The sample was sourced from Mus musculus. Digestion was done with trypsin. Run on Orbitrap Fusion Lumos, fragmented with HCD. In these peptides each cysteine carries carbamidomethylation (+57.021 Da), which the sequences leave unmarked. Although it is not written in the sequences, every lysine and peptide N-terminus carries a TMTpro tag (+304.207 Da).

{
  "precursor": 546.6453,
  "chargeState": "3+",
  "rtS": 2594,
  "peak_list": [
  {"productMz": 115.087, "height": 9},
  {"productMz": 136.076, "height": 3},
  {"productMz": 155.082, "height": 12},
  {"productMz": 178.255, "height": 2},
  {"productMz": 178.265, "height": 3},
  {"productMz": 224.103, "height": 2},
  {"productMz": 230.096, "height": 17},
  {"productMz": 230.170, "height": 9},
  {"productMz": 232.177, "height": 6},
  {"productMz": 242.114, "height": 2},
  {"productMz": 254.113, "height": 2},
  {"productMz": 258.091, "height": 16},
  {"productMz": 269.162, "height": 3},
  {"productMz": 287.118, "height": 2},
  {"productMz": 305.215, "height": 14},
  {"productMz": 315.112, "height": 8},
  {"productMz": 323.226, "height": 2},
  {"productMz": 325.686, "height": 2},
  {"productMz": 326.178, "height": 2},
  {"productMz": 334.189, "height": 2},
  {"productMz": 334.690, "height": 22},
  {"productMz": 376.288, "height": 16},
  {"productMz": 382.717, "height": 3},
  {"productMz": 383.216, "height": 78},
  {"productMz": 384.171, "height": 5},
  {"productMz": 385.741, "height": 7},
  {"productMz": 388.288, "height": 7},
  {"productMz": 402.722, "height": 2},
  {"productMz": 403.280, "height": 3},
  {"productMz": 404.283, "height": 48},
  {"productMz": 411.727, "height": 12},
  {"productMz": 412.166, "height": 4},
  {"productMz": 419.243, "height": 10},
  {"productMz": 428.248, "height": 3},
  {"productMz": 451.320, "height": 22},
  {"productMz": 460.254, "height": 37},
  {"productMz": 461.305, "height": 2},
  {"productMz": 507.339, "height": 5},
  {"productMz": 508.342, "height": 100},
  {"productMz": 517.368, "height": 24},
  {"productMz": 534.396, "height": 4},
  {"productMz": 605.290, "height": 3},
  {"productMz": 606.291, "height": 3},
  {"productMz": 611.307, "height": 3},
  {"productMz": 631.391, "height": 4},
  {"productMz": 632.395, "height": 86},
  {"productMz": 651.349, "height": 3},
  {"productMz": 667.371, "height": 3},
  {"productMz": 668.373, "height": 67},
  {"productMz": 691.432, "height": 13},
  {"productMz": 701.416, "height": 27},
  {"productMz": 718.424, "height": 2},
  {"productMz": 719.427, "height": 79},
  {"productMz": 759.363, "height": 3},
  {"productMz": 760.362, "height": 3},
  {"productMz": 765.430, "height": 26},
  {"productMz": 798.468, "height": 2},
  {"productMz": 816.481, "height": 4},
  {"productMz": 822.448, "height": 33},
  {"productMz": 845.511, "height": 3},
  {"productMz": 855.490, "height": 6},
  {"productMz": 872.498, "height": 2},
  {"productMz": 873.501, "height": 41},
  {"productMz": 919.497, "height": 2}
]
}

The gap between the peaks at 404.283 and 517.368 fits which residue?
The peaks are 113.085 apart, matching leucine or isoleucine (L/I) with residue mass 113.084.

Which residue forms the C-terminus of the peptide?
K (lysine).

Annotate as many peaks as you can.
int(PG): 155.082
int(SPG-H2O): 224.103
int(PC-CO): 230.096
int(SPG): 242.114
int(PC): 258.091
tag ion: 305.215
int(GPC): 315.112
y3-NH3++: 326.178
y3++: 334.690
a1: 376.288
y4++: 383.216
b1: 404.283
y5++: 411.727
int(PGPC): 412.166
y1: 451.320
y6++: 460.254
y2: 508.342
b2: 517.368
b3: 632.395
y3-NH3: 651.349
y3: 668.373
a4: 691.432
b4-H2O: 701.416
b4: 719.427
y4: 765.430
b5-H2O: 798.468
b5: 816.481
y5: 822.448
a6: 845.511
b6-H2O: 855.490
b6: 873.501
y6: 919.497

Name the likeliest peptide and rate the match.
1. VLDSPGPCGK	99%